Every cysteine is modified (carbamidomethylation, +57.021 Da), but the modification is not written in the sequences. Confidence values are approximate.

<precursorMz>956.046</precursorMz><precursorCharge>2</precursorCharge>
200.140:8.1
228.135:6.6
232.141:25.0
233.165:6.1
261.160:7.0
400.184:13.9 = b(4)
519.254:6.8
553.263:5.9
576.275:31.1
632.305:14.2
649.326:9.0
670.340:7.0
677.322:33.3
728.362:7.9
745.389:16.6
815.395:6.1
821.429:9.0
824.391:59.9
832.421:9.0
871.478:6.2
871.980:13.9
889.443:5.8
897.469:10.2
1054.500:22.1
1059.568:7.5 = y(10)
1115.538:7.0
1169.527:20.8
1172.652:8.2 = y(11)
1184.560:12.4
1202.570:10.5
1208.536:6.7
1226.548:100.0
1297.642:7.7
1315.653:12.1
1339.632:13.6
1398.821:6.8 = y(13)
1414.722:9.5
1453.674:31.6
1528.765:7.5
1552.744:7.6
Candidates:
  DLNGILLLDTALQTPVSK: 60%
Neutral mass: 1910.077 Da
Another precursor seems to contribute: LFENQLSGPESLVNIGDVMFTGTADGR, 3+, precursor 956.47. Ions: 232.14 = y(2) | 261.16 = b(2) | 519.25 = y(5) | 576.28 = y(6) | 632.31 = b(5) | 677.32 = y(7) | 745.39 = b(6) | 824.39 = y(8) | 832.42 = b(7) | 889.44 = b(8) | 1054.50 = y(10) | 1115.54 = b(10) | 1169.53 = y(11) | 1202.57 = b(11) | 1226.55 = y(12) | 1315.65 = b(12) | 1339.63 = y(13) | 1414.72 = b(13) | 1453.67 = y(14) | 1528.77 = b(14) | 1552.74 = y(15)

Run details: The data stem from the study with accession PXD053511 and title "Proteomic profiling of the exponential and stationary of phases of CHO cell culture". Material from Cricetulus griseus was analysed. Sample details: strain: CHO-K1GS (non-antibody producing); material: cell pellet; medium: CD FortiCHO with 4 mM L-glutamine; treatment: cycloheximide before harvest; dose: 100 µg/ml for 5 min; time: 96 h (exponential phase). Protease used: trypsin. Mass spectrometer Orbitrap Eclipse, fragmentation HCD.